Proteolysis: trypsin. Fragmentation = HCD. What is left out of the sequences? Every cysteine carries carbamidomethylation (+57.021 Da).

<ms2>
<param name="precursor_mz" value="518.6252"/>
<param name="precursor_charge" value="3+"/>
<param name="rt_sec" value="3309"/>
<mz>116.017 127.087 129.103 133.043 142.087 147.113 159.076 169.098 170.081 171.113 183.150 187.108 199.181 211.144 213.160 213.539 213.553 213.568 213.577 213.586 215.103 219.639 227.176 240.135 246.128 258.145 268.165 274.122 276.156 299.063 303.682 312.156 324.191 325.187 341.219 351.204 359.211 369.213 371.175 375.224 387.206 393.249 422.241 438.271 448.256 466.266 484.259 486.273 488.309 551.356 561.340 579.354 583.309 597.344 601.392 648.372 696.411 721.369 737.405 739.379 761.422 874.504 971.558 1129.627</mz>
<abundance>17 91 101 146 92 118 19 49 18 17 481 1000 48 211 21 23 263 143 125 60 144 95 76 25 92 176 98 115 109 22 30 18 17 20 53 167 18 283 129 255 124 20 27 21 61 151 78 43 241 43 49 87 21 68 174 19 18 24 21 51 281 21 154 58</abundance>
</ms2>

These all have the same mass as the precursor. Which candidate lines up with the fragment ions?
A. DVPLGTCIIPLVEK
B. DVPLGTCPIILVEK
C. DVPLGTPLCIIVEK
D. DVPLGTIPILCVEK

The answer is DVPLGTPLCIIVEK, option C. Matched b and y ions by option: 9 for A, 10 for B, 12 for C and 9 for D.

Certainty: 99%
Fragment ions: 187.108 = a2 | 183.150 = internal PL-CO | 369.213 = internal PLGT | 761.422 = y6 | 375.224 = y3 | 488.309 = y4 | 211.144 = internal PL | 258.145 = y2-H2O | 601.392 = y5 | 971.558 = y8 | 466.266 = internal PLGTP | 133.043 = imm C(cam) | 215.103 = b2 | 371.175 = internal PLC | 387.206 = internal LCI | 147.113 = y1 | 274.122 = internal LC | 276.156 = y2 | 129.103 = y1-H2O | 268.165 = internal PLG | 246.128 = internal LC-CO | 579.354 = internal PLGTPL | 484.259 = internal PLCI | 227.176 = internal II | 597.344 = internal PLCII | 1129.627 = y10 | 199.181 = internal II-CO | 486.273 = internal CIIV | 213.160 = internal IV | 874.504 = y7 | 583.309 = b6 | 159.076 = internal GT | 312.156 = b3 | 696.411 = internal PLCIIV | 171.113 = internal LG